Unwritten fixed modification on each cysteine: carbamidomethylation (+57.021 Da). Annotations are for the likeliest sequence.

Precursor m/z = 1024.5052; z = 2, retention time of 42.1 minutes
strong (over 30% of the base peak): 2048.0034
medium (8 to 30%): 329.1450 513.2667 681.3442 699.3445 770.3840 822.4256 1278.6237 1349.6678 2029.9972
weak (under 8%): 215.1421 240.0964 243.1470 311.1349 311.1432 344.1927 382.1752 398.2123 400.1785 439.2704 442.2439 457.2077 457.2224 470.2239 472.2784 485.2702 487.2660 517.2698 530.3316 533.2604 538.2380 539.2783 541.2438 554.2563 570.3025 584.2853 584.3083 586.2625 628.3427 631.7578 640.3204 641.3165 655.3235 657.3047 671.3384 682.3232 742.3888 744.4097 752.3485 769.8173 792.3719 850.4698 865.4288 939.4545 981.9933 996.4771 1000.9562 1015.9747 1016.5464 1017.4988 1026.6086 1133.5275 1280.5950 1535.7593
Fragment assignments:
- b2-H2O, 240.0964
- b3-H2O, 311.1349
- b3, 329.1450
- b4-H2O, 382.1752
- b4, 400.1785
- internal-AALW, 442.2439
- internal-PMLD, 457.2077
- a5, 485.2702
- y4, 487.2660
- b5, 513.2667
- b6-NH3, 682.3232
- b6, 699.3445
- a7, 742.3888
- b7, 770.3840
- y7, 822.4256
- y11, 1278.6237
- y12, 1349.6678
- y13, 1535.7593
- prec, 2048.0034
Interpretation: EQAALWAPMLDPTHPGWK
Estimated confidence: 0.90
Modified residues: none; Formula: C95H138N24O25S; Precursor mass error: -1.3 ppm; Backbone bonds with an ion: 7 of 17; Organism: Caulobacter vibrioides; Precursor neutral mass: 2046.996 Da; Stretches of unproven order: E1-A3, P8-D11, P12-H14, P15-K18

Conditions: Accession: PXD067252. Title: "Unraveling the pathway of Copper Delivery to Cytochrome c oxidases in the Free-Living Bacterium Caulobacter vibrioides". Source organism: Caulobacter vibrioides NA1000. Sample details: strain: NA1000; material: whole cells. Digestion of the proteins employed trypsin. For these measurements the instrument was timsTOF Pro.